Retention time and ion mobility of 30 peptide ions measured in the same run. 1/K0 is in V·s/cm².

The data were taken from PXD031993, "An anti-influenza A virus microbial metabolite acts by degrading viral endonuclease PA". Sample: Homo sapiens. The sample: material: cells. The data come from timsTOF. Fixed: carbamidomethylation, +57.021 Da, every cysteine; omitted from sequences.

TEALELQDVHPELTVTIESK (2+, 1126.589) RT 60.1 min; 1/K0 = 1.287
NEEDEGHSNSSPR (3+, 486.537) RT 6.2 min; 1/K0 = 0.814
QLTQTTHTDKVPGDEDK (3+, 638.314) RT 8.3 min; 1/K0 = 0.911
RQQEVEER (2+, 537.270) RT 5.7 min; 1/K0 = 0.861
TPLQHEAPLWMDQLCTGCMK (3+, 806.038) RT 61.4 min; 1/K0 = 0.939
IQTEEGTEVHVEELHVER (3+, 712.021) RT 30.3 min; 1/K0 = 0.957
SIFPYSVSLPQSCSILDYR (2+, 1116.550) RT 81.0 min; 1/K0 = 1.246
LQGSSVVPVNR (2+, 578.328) RT 22.4 min; 1/K0 = 0.898
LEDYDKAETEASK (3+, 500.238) RT 10.6 min; 1/K0 = 0.812
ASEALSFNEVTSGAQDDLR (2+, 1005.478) RT 52.8 min; 1/K0 = 1.159
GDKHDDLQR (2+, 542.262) RT 4.5 min; 1/K0 = 0.852
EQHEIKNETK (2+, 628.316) RT 3.6 min; 1/K0 = 0.930
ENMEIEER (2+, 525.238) RT 14.8 min; 1/K0 = 0.852
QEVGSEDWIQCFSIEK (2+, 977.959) RT 69.6 min; 1/K0 = 1.148
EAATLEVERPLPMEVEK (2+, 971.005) RT 46.6 min; 1/K0 = 1.199
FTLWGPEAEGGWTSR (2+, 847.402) RT 69.0 min; 1/K0 = 1.059
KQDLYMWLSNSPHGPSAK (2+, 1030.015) RT 44.6 min; 1/K0 = 1.268
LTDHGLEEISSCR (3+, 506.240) RT 25.1 min; 1/K0 = 0.803
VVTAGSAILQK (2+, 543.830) RT 27.4 min; 1/K0 = 0.914
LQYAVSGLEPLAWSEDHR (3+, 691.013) RT 63.9 min; 1/K0 = 0.975
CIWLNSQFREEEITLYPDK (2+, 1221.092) RT 67.0 min; 1/K0 = 1.318
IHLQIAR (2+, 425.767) RT 21.2 min; 1/K0 = 0.793
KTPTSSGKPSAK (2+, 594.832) RT 0.8 min; 1/K0 = 0.880
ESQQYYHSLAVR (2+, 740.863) RT 22.1 min; 1/K0 = 1.037
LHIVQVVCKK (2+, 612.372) RT 17.5 min; 1/K0 = 0.967
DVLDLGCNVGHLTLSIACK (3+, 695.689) RT 73.9 min; 1/K0 = 0.966
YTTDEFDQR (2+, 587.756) RT 18.9 min; 1/K0 = 0.892
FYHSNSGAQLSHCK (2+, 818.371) RT 7.7 min; 1/K0 = 1.147
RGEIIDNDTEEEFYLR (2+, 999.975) RT 47.8 min; 1/K0 = 1.167
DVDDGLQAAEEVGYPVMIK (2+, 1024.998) RT 71.3 min; 1/K0 = 1.184